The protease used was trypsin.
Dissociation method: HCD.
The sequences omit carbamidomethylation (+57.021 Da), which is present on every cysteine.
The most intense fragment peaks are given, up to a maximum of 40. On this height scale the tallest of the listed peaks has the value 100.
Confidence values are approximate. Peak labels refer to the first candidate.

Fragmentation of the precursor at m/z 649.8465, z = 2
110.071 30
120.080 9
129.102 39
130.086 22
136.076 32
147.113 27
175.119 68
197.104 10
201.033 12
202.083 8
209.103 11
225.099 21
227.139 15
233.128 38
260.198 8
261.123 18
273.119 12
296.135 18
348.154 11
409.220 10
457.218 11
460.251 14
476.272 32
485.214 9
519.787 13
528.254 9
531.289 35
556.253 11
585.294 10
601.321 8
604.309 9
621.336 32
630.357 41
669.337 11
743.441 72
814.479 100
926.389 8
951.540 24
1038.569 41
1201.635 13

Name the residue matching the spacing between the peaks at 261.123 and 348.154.
The peaks are 87.031 apart, matching serine (S) with residue mass 87.032.

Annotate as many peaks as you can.
- imm H, 110.071
- imm Y, 136.076
- y1+, 175.119
- int SH-CO, 197.104
- int HA, 209.103
- int SH, 225.099
- a2+, 233.128
- b2+, 261.123
- y2-NH3+, 273.119
- int SHA, 296.135
- b3+, 348.154
- int SHAL, 409.220
- a4+, 457.218
- y4+, 460.251
- y9++, 476.272
- b4+, 485.214
- y10++, 519.787
- a5+, 528.254
- y5+, 531.289
- b5+, 556.253
- y11++, 601.321
- y6+, 630.357
- b6+, 669.337
- y7+, 743.441
- y8+, 814.479
- y9+, 951.540
- y10+, 1038.569
- y11+, 1201.635

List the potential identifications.
PYSHALVAGIDR
Reliability: 99%

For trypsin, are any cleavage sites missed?
No missed cleavages.